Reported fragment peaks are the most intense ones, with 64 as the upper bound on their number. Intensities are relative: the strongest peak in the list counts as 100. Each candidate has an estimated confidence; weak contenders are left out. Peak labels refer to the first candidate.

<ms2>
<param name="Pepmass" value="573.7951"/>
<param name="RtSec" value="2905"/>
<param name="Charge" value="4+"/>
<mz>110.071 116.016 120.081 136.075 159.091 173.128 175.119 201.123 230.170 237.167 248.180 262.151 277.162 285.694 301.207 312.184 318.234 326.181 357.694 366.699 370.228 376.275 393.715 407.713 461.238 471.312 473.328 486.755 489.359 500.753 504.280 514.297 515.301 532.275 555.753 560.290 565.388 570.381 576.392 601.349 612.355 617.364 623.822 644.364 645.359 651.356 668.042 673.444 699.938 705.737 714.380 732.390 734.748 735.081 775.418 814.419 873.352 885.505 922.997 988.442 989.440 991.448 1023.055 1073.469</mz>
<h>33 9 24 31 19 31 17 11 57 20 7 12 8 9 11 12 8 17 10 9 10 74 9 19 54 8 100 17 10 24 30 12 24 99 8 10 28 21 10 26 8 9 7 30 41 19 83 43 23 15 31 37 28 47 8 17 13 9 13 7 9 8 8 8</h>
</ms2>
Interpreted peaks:
- Imm-H, 110.071
- Imm-F, 120.081
- Imm-Y, 136.075
- Imm-W, 159.091
- cleaved tag, 230.170
- y2++, 237.167
- b3++, 326.181
- y1, 376.275
- b4++, 407.713
- y2, 473.328
- b5++, 500.753
- b2, 514.297
- b7++, 623.822
- b3, 651.356
- b4, 814.419
Peptide call: [TMT6plex]-HFHYWFVESQNDPK[TMT6plex]
Confidence: firm
Formula: C103[13C]8H152N24[15N]2O27
Monoisotopic mass: 2291.1529 Da
Precursor error: -0.7 ppm
Backbone bonds with an ion: 7 of 13
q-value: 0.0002
Taxon: Mus musculus
Measured neutral mass: 2291.151 Da

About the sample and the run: Taxonomy: Mus musculus. Recorded for this sample: strain: C57BL/6N; sex: male and female mixed in TMT set. The peptides come from proteins digested with trypsin. Spectra were acquired by HCD fragmentation; the instrument was Orbitrap Exploris 240.